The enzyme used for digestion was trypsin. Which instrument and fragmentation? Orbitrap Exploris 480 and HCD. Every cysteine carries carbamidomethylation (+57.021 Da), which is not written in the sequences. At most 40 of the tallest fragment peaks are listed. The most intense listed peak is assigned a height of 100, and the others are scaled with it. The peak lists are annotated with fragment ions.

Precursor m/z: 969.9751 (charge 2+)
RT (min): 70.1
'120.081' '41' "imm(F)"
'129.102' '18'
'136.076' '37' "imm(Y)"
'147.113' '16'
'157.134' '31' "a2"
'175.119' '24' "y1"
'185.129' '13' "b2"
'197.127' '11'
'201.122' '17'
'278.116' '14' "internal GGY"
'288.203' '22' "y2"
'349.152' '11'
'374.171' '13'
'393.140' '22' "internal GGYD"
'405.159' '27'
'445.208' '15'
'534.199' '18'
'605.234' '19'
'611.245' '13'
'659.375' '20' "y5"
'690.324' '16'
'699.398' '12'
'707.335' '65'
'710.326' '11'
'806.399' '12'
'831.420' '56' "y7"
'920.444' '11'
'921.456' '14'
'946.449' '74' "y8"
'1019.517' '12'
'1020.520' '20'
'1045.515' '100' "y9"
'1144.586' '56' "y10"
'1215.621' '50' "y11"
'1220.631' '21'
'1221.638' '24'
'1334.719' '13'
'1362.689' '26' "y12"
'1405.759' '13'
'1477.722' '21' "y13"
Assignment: AIGGYDFAVVDGDEIELR
Assignment confidence: confident, 99%
Modified residues: none
Error: -0.7 ppm
Bonds covered: 11 of 17
Measured neutral mass: 1937.936 Da
Looks chimeric with: CPFEAISIVNVPDNFSK/2 at m/z 968.98, with y1 147.113, b3 405.159, b4 534.199, y6 707.335, y8 920.444, y9 1019.517